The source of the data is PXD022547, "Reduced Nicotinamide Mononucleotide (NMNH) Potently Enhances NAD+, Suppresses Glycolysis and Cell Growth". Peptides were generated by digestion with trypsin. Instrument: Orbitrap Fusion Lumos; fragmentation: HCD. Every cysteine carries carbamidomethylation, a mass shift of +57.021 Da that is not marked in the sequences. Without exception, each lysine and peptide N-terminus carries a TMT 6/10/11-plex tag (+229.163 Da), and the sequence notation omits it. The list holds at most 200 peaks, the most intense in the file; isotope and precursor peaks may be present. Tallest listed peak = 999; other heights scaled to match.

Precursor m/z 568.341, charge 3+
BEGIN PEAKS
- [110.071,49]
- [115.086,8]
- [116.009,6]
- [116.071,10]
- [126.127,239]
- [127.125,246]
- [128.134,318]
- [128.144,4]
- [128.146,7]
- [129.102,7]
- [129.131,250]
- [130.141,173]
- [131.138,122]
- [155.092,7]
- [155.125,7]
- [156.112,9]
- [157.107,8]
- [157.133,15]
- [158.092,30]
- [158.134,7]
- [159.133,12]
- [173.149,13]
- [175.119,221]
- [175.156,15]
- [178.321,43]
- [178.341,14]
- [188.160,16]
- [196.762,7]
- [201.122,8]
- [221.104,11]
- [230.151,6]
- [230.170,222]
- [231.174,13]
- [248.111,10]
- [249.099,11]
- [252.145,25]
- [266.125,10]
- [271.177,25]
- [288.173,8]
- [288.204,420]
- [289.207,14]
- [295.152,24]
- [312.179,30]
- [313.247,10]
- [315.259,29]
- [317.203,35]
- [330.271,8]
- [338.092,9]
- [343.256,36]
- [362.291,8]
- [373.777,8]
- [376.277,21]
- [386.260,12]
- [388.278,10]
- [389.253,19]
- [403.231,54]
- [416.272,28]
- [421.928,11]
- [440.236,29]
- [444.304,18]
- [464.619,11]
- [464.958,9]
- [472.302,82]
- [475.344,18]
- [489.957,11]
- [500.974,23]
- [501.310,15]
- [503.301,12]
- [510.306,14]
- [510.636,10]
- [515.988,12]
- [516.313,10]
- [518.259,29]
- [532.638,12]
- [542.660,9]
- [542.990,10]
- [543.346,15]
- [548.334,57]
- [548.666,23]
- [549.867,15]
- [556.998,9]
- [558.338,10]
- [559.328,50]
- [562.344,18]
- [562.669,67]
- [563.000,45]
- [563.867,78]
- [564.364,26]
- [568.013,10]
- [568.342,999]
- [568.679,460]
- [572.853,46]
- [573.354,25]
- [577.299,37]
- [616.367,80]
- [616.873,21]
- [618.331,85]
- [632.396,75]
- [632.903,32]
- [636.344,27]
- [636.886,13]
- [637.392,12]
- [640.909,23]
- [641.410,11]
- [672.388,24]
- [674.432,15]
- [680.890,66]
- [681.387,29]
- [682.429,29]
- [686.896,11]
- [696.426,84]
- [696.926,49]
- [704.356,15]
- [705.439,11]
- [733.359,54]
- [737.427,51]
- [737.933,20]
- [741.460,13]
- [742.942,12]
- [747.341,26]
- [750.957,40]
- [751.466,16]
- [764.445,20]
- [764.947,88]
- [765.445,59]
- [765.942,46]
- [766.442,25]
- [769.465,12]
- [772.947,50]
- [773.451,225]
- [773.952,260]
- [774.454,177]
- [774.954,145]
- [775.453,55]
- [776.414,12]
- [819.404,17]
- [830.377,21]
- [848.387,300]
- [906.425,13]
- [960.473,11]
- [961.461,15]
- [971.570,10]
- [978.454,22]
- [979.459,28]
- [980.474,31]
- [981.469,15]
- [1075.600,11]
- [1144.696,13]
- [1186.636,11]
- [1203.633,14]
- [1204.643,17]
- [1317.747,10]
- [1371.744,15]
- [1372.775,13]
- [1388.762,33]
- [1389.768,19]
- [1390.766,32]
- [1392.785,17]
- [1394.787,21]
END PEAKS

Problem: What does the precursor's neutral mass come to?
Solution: Take the m/z, subtract 1.00728, multiply what remains by 3, and you get 1702.001 Da.

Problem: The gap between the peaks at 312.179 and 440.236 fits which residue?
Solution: Peak-to-peak difference 128.057; matches glutamine (Q), residue mass 128.059.

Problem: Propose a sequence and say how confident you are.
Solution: IESPLKHQHR
Match confidence: 0.99
Not ruled out: n/a

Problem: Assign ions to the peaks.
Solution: 568.34 (precursor^3) | 568.68 (precursor^3 13C) | 128.13 (reporter ion) | 129.13 (reporter ion) | 127.13 (reporter ion) | 126.13 (reporter ion) | 230.17 (whole tag) | 175.12 (y1) | 130.14 (reporter ion) | 131.14 (reporter ion) | 764.95 (b9^2) | 696.43 (b8^2) | 472.30 (b2) | 616.37 (y8^2) | 563.87 (b6^2) | 632.40 (b7^2) | 562.67 (precursor-17^3) | 680.89 (y9^2) | 765.45 (b9^2 13C) | 559.33 (b3) | 696.93 (b8^2 13C) | 110.07 (imm. H) | 765.94 (b9^2 13C2) | 572.85 (y7^2) | 563.00 (precursor-17^3 13C) | 577.30 (y4) | 343.26 (b1) | 632.90 (b7^2 13C) | 158.09 (y1-17) | 312.18 (y2) | 315.26 (a1) | 681.39 (y9^2 13C) | 440.24 (y3) | 564.36 (b6^2 13C) | 573.35 (y7^2 13C) | 766.44 (b9^2 13C3) | 295.15 (y2-17) | 616.87 (y8^2 13C) | 562.34 (precursor-18^3) | 444.30 (a2) | 231.17 (whole tag 13C) | 1144.70 (y7) | 769.47 (b5) | 157.11 (y1-18)